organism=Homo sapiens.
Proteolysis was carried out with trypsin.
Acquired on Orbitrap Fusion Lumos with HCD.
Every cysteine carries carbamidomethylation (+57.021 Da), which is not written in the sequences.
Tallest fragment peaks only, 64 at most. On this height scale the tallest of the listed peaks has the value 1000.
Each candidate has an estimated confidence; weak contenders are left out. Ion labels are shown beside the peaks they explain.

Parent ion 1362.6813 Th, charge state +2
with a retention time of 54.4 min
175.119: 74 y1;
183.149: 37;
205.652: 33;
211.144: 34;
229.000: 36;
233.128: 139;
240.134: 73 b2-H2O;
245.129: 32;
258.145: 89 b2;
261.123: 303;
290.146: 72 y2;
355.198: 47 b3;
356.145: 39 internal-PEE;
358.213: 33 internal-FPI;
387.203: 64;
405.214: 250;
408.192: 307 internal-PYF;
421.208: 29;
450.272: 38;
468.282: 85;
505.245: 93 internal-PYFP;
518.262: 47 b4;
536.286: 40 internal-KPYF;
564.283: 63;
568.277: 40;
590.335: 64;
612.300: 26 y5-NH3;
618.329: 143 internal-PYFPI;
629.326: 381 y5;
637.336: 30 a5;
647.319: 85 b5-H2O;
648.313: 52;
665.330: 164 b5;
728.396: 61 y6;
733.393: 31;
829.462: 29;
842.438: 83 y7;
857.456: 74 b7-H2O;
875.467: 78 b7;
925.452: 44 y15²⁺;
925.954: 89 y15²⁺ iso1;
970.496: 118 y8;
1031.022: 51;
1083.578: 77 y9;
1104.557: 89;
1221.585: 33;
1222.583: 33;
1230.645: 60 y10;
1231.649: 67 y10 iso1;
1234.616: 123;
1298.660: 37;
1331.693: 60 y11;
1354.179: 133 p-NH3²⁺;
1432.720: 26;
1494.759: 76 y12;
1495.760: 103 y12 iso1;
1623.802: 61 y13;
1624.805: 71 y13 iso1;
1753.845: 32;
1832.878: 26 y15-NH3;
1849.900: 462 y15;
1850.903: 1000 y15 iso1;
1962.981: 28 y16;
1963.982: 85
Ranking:
* EKPYFPIPEEYTFIQNVPLEDR (0.99)
Elemental formula: C128H186N28O38
Theoretical neutral mass: 2723.3483 Da
Mass error: -0.1 ppm
Intensity explained: 71%
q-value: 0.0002
From protein: Heterogeneous nuclear ribonucleoprotein U (HNRNPU, Q00839)
Organism: Homo sapiens
Observed mass: 2723.348 Da
Order not fixed by the main ion series: E1-K2, P8-E9, P18-E20